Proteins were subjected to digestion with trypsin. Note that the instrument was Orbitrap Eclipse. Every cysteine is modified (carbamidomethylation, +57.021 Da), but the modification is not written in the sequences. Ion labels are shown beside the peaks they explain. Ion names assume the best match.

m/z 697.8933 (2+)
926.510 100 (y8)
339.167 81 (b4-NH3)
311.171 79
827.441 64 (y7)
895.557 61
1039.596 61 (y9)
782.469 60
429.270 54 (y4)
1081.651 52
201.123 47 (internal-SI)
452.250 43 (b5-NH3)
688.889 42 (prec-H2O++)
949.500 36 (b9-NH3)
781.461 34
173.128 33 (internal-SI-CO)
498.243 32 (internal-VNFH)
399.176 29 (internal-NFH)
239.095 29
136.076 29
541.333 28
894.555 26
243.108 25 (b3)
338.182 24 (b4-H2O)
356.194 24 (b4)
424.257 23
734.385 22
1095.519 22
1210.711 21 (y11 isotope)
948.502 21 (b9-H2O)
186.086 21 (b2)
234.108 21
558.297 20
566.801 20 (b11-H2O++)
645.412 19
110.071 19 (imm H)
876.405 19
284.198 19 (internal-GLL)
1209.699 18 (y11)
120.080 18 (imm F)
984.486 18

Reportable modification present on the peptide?
Nope.

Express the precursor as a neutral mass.
Multiplying (m/z − 1.00728) by 2 gives a neutral mass of 1393.772 Da.

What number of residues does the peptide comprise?
Peptide length = 13 residues.

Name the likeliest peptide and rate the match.
- QGGLLVNFHPSIL, 99%

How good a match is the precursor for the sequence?
Using the theoretical m/z of 697.8932, one obtains an error of +0.2 ppm.

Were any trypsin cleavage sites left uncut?
The peptide contains none.

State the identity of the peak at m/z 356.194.
Ion b4 is the peak at m/z 356.194: the first 4 residues (QGGL), charge 1+.